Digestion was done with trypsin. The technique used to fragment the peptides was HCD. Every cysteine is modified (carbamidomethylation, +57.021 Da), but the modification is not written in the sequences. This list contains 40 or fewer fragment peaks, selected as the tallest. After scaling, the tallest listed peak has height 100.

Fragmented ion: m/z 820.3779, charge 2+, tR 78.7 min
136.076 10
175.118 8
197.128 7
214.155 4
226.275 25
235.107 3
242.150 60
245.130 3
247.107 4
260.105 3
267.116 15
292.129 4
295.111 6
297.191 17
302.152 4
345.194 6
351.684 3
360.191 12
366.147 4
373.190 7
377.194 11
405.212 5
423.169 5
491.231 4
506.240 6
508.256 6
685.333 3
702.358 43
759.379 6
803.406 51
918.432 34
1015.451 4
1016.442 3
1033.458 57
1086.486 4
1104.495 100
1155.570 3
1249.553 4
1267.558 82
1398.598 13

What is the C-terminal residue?
R, that is, arginine.

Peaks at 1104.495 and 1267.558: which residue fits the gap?
Taking the difference yields 163.063, in agreement with tyrosine (Y), residue mass 163.063.

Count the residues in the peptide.
The peptide is 15 residues long.

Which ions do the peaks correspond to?
| m/z | ion |
|---|---|
| 175.118 | y1 |
| 377.194 | y3 |
| 506.240 | y4 |
| 702.358 | y6 |
| 803.406 | y7 |
| 918.432 | y8 |
| 1033.458 | y9 |
| 1104.495 | y10 |
| 1267.558 | y11 |
| 1398.598 | y12 |
| 242.150 | b3 |
| 373.190 | b4 |
| 685.333 | y6-NH3 |
| 1015.451 | y9-H2O |
| 1086.486 | y10-H2O |
| 1249.553 | y11-H2O |
| 214.155 | a3 |
| 345.194 | a4 |
| 197.128 | PV internal |
| 235.107 | YA internal |
| 245.130 | LM internal |
| 267.116 | MY-CO internal |
| 295.111 | MY internal |
| 302.152 | GLM internal |
| 366.147 | MYA internal |
| 136.076 | immonium Y |

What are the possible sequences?
AGLMYADDTPVEAMR, probability 99%

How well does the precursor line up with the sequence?
Referenced to the computed m/z of 820.3764, the error is +1.9 ppm.

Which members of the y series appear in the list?
y1, y3, y4, y6, y7, y8, y9, y10, y11 and y12.

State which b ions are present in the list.
b3 and b4.

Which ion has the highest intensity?
At m/z 1104.495 the ion is y10, which denotes the last 10 residues (ADDTPVEAMR), charge 1+.